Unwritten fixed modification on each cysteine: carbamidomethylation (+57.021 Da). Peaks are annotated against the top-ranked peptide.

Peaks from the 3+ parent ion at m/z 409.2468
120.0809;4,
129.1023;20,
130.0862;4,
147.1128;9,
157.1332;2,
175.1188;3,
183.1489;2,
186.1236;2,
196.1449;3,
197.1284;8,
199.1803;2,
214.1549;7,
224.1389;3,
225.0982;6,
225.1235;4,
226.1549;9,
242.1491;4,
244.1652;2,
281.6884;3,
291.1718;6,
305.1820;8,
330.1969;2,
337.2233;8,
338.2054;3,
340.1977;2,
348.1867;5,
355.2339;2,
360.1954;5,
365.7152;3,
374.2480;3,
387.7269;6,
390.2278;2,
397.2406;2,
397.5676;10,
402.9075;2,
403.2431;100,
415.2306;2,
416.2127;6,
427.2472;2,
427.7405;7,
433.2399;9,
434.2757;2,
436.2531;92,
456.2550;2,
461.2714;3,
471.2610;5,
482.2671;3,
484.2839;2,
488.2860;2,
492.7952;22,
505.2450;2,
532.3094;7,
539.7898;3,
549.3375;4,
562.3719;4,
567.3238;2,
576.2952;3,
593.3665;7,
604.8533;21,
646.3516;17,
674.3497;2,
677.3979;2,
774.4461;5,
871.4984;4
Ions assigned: parent-18^3 (403.2431), y8^2 (436.2531), y9^2 (492.7952), y1-18 (129.1023), y6 (646.3516), y4 (433.2399), internal PK (226.1549), y1 (147.1128), y3 (305.1820), b3-18 (337.2233), y8-17^2 (427.7405), a2 (214.1549), y5 (532.3094), y7^2 (387.7269), y8^3 (291.1718), y4-17 (416.2127), y7 (774.4461), y8 (871.4984), b2-17 (225.1235), y1-17 (130.0862), b2 (242.1491), b5-18 (562.3719), y10^2 (549.3375), b2-18 (224.1389), b3-17 (338.2054), b5-18^2 (281.6884), b6-17 (677.3979), y9-17^2 (484.2839), y4-18 (415.2306), b3 (355.2339), internal PKNVQ (567.3238), b4-18 (434.2757), y8-18^2 (427.2472), internal PKN (340.1977)
Match: QLLPKNVQGTK
Reliability: 0.99
Modified residues: none | Molecular formula: C54H96N16O16 | Explained intensity: 76% | Bond coverage: 9 of 10 | Observed mass: 1224.719 Da | Stretches of unproven order: G9-T10

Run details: Recorded for this sample: run type: standard. The fragments were produced by HCD. No biological sample was used; the peptides were synthesised.